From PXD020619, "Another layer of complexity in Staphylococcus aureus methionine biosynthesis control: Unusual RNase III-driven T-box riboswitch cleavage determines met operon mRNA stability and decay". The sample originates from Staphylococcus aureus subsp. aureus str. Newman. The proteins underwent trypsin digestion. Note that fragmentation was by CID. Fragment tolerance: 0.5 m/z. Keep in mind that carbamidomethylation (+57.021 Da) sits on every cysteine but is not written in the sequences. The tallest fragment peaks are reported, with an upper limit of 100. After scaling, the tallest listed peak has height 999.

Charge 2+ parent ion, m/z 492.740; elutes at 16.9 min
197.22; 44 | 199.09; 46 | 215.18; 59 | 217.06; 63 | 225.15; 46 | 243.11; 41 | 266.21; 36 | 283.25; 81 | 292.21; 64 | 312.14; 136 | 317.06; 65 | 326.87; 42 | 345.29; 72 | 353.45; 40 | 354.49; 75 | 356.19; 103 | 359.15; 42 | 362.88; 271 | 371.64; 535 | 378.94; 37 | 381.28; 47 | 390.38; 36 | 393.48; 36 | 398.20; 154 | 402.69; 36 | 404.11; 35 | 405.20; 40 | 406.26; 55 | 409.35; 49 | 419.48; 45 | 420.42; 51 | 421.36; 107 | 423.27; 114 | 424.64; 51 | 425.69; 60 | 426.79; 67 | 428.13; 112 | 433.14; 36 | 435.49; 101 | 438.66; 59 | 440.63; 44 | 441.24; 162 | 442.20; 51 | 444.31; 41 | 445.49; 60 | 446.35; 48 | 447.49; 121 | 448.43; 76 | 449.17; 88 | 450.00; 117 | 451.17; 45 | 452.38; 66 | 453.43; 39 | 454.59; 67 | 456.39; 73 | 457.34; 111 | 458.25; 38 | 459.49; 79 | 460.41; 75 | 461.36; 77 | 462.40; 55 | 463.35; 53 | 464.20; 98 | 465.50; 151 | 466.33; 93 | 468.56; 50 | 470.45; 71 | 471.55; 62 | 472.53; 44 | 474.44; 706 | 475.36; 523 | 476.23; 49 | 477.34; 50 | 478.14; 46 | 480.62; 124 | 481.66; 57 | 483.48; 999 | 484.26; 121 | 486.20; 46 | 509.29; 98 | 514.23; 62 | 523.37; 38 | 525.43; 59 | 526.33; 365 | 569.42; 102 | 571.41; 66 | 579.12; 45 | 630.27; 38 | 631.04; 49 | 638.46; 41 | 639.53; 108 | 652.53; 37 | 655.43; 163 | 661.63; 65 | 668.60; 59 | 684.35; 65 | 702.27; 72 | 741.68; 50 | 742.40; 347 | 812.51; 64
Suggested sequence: EISEQDQK[+8.0142]
Est. probability: 0.99
Modified residues: a heavy SILAC label on K8
Chemical formula: C33[13C]6H65N9[15N]2O18
Theoretical neutral mass: 983.4651 Da
Backbone bonds with an ion: 5 of 7
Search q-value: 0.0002
Precursor neutral mass: 983.465 Da
Ions assigned: 283.25 is y2 | 398.20 is y3 | 526.33 is y4 | 655.43 is y5 | 742.40 is y6 | 371.64 is y6++ | 243.11 is b2 | 702.27 is b6 | 509.29 is y4-NH3 | 225.15 is b2-H2O | 312.14 is b3-H2O | 441.24 is b4-H2O | 569.42 is b5-H2O | 684.35 is b6-H2O | 215.18 is a2 | 483.48 is parent-H2O++ | 442.20 is b4-H2O isotope